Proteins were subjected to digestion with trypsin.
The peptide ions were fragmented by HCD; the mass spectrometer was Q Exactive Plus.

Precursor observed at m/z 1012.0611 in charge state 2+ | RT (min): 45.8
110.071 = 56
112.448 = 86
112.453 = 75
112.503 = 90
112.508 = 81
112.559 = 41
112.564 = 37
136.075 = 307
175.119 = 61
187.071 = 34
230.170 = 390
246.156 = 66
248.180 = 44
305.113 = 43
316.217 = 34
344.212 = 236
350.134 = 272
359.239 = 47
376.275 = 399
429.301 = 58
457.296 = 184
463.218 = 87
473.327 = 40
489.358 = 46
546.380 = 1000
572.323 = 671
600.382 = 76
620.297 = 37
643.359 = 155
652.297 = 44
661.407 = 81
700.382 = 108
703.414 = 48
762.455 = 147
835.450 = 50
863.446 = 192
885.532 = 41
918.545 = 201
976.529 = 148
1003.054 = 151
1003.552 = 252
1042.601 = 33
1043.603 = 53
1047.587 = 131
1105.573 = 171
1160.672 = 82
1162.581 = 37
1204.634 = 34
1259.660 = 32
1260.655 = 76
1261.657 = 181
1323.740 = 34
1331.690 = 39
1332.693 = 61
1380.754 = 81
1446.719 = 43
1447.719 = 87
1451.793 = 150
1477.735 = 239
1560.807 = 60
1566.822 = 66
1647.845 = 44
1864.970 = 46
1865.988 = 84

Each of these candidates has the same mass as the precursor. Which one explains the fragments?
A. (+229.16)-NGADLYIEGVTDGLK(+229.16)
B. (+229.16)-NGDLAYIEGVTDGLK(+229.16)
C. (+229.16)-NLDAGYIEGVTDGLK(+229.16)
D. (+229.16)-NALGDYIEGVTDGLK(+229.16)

C
Matched b and y ion counts: 18 for A, 18 for B, 23 for C and 18 for D.

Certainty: 99%
Assigned peaks: 136.075 imm(Y); 187.071 int(DA); 230.170 cleaved tag; 316.217 a1; 344.212 b1; 376.275 y1; 429.301 a2; 457.296 b2; 463.218 int(GYIE); 489.358 y2; 546.380 y3; 572.323 b3; 643.359 b4; 661.407 y4; 700.382 b5; 762.455 y5; 835.450 a6; 863.446 b6; 918.545 y7; 976.529 b7; 1003.054 prec-H2O(2+); 1003.552 prec-NH3(2+); 1047.587 y8; 1105.573 b8; 1160.672 y9; 1261.657 b10; 1323.740 y10; 1380.754 y11; 1451.793 y12; 1477.735 b12; 1566.822 y13; 1647.845 b14